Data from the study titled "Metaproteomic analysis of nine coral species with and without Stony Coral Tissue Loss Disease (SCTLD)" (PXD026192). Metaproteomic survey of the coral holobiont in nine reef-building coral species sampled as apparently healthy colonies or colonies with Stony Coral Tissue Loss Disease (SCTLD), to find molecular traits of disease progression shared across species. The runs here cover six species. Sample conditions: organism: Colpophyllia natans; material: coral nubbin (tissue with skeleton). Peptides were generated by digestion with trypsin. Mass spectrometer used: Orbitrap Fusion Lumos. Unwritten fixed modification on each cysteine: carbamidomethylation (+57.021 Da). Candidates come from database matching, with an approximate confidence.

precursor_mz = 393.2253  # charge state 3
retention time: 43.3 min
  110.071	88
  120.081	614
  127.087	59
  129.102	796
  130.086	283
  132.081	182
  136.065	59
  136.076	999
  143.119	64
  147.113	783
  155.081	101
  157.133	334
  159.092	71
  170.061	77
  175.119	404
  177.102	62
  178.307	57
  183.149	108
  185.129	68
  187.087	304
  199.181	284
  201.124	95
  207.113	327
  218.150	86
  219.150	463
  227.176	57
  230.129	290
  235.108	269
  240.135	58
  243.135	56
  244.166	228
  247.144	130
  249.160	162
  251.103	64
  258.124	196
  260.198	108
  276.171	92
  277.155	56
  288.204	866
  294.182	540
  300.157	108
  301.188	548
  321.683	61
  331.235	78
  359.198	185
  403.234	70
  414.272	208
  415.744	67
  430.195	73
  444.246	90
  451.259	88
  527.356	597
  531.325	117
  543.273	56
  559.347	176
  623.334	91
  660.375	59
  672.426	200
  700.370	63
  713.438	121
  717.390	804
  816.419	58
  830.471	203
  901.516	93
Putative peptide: IYAIGEKDLR
P(correct): 99%
Modified residues: none
Formula: C53H88N14O16
Error: +3.2 ppm
Backbone bonds with an ion: 8 of 9
Precursor neutral mass: 1176.654 Da
Termini: one end was not made by the enzyme
Order not fixed by the main ion series: I1-Y2
Ion assignments: immonium Y 136.08; y_1 175.12; a_2 249.16; b_2 277.16; y_2 288.20; internal IGE 300.16; y_5-H2O(2+) 321.68; y_6(2+) 359.20; y_3 403.23; y_7(2+) 415.74; internal GEKD 430.20; y_8(2+) 451.26; y_4 531.33; y_5 660.38; y_6-NH3 700.37; y_6 717.39; y_7 830.47; y_8 901.52